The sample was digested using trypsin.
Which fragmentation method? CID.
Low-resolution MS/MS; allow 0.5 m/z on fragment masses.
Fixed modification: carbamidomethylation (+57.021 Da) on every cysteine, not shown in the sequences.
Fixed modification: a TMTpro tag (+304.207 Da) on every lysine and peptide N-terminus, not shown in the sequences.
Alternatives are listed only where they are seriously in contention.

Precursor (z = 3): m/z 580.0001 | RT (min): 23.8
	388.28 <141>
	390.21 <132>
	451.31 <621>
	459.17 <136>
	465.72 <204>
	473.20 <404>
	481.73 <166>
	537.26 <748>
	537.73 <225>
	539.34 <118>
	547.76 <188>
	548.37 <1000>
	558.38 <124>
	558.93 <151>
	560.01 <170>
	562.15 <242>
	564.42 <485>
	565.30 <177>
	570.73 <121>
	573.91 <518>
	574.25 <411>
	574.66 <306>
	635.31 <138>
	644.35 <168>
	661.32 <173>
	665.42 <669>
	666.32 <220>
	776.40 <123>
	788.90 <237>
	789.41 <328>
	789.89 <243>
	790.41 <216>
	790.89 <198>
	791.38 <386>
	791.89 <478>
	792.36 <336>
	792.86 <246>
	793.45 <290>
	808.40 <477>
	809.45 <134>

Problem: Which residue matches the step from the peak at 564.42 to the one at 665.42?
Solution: Measured gap 101.00 versus residue mass 101.05: a match to threonine (T).

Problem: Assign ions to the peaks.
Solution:
ion	m/z
y1	451.31
y2	564.42
y3	665.42
y4	793.45
y5^2	465.72
y6^2	539.34
b4	661.32
b5	808.40
b6^2	473.20
b7^2	537.26
b9-H2O^2	635.31
b9^2 or b4-NH3	644.35
precursor-H2O^3	574.25
y2 13C	565.30
y3 13C	666.32
b5 13C	809.45

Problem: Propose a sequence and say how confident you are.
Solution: GNQGFHQTLK (firm)

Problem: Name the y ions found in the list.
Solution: y1, y2, y3, y4, y5 and y6.

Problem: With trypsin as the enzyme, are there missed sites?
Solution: No site was missed.